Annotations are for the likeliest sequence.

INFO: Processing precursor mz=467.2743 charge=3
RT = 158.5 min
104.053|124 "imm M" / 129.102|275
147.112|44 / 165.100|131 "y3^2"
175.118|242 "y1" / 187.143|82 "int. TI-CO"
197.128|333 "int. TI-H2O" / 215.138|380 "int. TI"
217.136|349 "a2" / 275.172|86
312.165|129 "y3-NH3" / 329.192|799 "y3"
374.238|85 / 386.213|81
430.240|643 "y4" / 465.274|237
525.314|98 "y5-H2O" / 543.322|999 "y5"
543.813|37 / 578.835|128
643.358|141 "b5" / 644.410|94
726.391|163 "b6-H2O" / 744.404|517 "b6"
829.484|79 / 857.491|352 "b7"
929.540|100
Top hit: MIRLETILTPGR
Posterior probability: 99%
Molecular formula: C61H110N18O17S
Backbone bonds with an ion: 6 of 11
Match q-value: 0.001
Measured neutral mass: 1398.801 Da
Residues the ladder does not order: M1-E5, P10-G11

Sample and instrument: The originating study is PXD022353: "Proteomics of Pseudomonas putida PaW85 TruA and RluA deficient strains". The sample was obtained from Pseudomonas putida KT2440. Conditions of this sample: strain: PaW85 (KT2440 isogenic); material: whole cells; genotype: rluA deletion; medium: M9 glucose + casamino acids; time: mid-log phase. The proteins were cleaved with trypsin. Analysis was carried out on LTQ Orbitrap XL.